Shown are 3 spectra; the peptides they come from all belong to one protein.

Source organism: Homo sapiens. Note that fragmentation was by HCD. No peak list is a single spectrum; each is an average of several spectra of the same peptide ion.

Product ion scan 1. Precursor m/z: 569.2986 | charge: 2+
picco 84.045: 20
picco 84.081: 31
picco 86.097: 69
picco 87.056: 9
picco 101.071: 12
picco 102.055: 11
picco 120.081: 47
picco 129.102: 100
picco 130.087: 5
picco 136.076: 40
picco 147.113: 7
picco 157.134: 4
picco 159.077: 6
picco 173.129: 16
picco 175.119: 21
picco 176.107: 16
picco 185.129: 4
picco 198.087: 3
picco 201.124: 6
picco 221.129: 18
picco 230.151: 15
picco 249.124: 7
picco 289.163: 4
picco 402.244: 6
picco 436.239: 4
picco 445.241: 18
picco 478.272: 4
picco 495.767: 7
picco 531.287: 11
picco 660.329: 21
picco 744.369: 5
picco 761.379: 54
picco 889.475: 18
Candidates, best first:
#1 FTKTEELNR: confident, 99%
Fragment annotation: {"y1": 175.119, "y2": 289.163, "y3": 402.244, "y4": 531.287, "y5": 660.329, "y6": 761.379, "y7": 889.475, "y7 2+": 445.241, "y8 2+": 495.767, "b2": 249.124, "b4": 478.272, "y7-H2O 2+": 436.239, "a2": 221.129, "int. TK": 230.151, "immonium E-H2O": 84.045, "immonium K-NH3": 84.081, "immonium L/I": 86.097, "immonium N": 87.056, "immonium E": 102.055, "immonium F": 120.081}

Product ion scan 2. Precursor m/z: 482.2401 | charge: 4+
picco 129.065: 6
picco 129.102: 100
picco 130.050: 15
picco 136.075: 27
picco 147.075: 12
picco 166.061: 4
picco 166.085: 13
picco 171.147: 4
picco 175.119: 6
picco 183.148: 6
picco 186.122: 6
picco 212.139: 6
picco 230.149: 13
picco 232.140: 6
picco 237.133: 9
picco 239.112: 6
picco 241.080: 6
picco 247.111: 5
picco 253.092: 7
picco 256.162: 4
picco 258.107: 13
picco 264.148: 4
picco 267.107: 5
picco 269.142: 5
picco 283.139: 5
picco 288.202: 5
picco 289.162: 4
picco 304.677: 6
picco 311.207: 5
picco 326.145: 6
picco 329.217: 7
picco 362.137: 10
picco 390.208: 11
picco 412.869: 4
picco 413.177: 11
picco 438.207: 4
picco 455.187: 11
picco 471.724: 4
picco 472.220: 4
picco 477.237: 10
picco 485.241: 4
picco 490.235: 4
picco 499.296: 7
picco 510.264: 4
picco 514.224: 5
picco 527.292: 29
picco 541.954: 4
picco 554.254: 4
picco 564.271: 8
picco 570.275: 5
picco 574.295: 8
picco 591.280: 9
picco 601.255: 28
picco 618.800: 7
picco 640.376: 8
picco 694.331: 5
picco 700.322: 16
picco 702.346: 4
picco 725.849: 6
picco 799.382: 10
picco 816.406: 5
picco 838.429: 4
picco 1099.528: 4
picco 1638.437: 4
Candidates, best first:
#1 TKVM[+15.9949]DVHDGKVVSTHEQ: confident, 99%
Fragment annotation: {"y1": 147.075, "y3": 413.177, "y4": 514.224, "y5": 601.255, "y6": 700.322, "y7": 799.382, "y10": 1099.528, "y11 2+": 618.800, "y11 3+": 412.869, "y13 2+": 725.849, "b2": 230.149, "b3": 329.217, "b5": 591.280, "b8 2+": 471.724, "b10 2+": 564.271, "y1-H2O": 129.065, "y1-NH3": 130.050, "y2-H2O": 258.107, "b2-H2O": 212.139, "b3-H2O": 311.207, "int. STH": 326.145, "int. VM[+15.9949]D": 362.137, "int. HDGK": 438.207, "int. STHE": 455.187, "int. KVM[+15.9949]D": 490.235, "b8 2+ isotope": 472.220}

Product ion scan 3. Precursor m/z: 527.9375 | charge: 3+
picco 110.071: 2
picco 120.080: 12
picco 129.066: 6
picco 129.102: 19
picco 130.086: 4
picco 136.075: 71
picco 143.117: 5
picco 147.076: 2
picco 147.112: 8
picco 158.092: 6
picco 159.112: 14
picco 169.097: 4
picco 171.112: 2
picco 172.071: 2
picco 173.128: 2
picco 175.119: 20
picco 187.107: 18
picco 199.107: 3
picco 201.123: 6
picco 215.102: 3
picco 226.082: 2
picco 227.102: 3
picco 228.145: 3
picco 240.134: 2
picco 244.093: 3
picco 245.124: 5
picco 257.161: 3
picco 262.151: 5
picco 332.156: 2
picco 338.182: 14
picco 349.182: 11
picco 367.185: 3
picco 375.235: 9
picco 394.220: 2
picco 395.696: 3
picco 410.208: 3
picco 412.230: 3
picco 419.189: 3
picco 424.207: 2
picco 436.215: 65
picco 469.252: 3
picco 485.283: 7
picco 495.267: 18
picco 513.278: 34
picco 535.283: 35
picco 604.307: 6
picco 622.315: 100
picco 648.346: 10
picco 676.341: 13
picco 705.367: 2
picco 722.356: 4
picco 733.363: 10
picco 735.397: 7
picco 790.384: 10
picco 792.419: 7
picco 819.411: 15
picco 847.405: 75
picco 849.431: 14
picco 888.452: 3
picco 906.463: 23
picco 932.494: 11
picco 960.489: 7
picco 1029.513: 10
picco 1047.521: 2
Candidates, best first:
#1 RAPSTYGGGLSVSSSR: confident, 99%
Fragment annotation: {"y1": 175.119, "y2": 262.151, "y3": 349.182, "y4": 436.215, "y5": 535.283, "y6": 622.315, "y7": 735.397, "y8": 792.419, "y10": 906.463, "b2": 228.145, "b4": 412.230, "b5": 513.278, "b6": 676.341, "b7": 733.363, "b7 2+": 367.185, "b8": 790.384, "b8 2+": 395.696, "b9": 847.405, "b9 2+": 424.207, "b10": 960.489, "b11": 1047.521, "y1-NH3": 158.092, "y2-NH3": 245.124, "y3-NH3": 332.156, "y4-NH3": 419.189, "y6-H2O": 604.307, "y10-H2O": 888.452, "b4-H2O": 394.220, "b5-H2O": 495.267, "b11-H2O": 1029.513, "a5": 485.283, "a6": 648.346, "a7": 705.367, "a9": 819.411, "a10": 932.494, "int. GL-CO": 143.117, "int. SV-CO": 159.112, "int. AP": 169.097, "int. GL": 171.112, "int. GGG": 172.071, "int. LS-CO": 173.128, "int. SV": 187.107, "int. LS": 201.123, "immonium Y": 136.075}

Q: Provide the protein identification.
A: Keratin, type I cytoskeletal 14 (KRT14, P02533).

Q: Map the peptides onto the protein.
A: RAPSTYGGGLSVSSSR (41-56), FTKTEELNR (307-315), TKVMDVHDGKVVSTHEQ (450-466).

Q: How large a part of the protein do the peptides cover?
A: The coverage comes to 42 of 472 residues, or 9%.